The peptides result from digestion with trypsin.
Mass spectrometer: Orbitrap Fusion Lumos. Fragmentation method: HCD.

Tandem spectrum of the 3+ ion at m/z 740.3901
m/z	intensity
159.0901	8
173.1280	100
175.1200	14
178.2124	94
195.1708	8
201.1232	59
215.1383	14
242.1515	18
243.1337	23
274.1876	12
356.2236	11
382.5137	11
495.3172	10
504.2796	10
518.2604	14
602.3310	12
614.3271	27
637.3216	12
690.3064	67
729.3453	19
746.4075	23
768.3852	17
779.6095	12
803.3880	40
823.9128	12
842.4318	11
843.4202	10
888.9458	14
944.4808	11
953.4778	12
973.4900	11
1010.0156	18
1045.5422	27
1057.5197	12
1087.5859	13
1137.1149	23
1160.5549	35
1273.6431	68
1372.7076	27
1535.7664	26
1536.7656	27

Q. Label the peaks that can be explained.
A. 173.1280: a_2, 175.1200: y_1, 201.1232: b_2, 215.1383: int LE-CO, 242.1515: int LQ, 243.1337: int LE, 274.1876: y_2, 504.2796: int LQYV, 518.2604: y_4, 637.3216: y_10²⁺, 690.3064: y_6, 768.3852: y_12²⁺, 803.3880: y_7, 823.9128: y_13-NH3²⁺, 888.9458: y_14²⁺, 944.4808: y_15-H2O²⁺, 953.4778: y_15²⁺, 973.4900: b_16²⁺, 1010.0156: y_16²⁺, 1045.5422: y_8, 1160.5549: y_9, 1273.6431: y_10, 1372.7076: y_11, 1535.7664: y_12, 1536.7656: y_12 iso1

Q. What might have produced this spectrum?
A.
* TVLELQYVLDK[GG]LGDDEVR	99%

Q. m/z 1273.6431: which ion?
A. The peak at m/z 1273.6431 is y_10: the last 10 residues (LDKLGDDEVR), charge 1+.

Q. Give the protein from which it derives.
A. Caprin-1 (CAPRIN1, Q14444), residues 148 to 165.

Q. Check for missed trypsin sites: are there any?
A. No missed sites.

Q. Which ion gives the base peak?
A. Peak at m/z 173.1280, assigned a_2: the first 2 residues (TV), charge 1+, minus CO.